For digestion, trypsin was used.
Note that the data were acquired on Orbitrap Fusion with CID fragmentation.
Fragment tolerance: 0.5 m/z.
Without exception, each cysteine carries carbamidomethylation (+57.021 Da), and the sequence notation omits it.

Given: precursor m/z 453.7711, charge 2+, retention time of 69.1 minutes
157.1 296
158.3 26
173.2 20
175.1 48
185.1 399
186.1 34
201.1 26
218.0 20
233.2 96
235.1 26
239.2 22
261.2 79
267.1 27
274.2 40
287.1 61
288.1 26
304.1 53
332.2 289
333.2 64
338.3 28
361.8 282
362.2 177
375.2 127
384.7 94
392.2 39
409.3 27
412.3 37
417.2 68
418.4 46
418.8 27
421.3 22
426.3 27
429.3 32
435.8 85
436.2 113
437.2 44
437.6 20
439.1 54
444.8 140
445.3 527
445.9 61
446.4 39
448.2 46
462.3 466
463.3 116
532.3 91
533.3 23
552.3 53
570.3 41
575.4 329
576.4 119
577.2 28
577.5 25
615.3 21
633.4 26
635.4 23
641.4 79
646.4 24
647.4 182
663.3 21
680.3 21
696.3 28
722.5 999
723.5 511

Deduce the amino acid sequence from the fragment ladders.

For the precursor at m/z 453.7711 in charge state 2+, the neutral mass is 905.528 Da.

y fragments, read from the C-terminus, starting with one water and one proton (19.018):
y1 175.1: +156.1 = R
y2 274.2: +99.1 = V
y3 375.2: +101.0 = T
y4 462.3: +87.1 = S
y5 575.4: +113.1 = L/I
y6 722.5: +147.1 = F
Last y ion to MH+: 184.0 = a gap consistent with A + L/I, or P + S

b series, N-terminal residue first, counted from a proton (1.007):
b2 185.1: +184.1 = a gap consistent with A + L/I, or P + S
b3 332.2: +147.1 = F
b5 532.3: +200.1 = a gap consistent with A + E, or L/I + S, or T + V
b6 633.4: +101.1 = T
What remains between the final b ion and the whole peptide (MH+, less water)? 255.1 = a gap consistent with R + V

That gives {184.1}FLSTVR; these steps do not settle the rest. L is written for L/I.

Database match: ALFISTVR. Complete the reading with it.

The gap of 184.1 is AL, calculated 184.121.
Total: 905.533 Da calculated, 905.528 Da from the precursor.

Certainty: 99%
Ion assignments: 175.1 -> y1; 274.2 -> y2; 375.2 -> y3; 462.3 -> y4; 575.4 -> y5; 722.5 -> y6; 361.8 -> y6 2+; 185.1 -> b2; 332.2 -> b3; 532.3 -> b5; 633.4 -> b6; 615.3 -> b6-H2O; 157.1 -> a2 or y1-H2O; 444.8 -> p-H2O 2+; 463.3 -> y4 13C; 533.3 -> b5 13C; 576.4 -> y5 13C; 723.5 -> y6 13C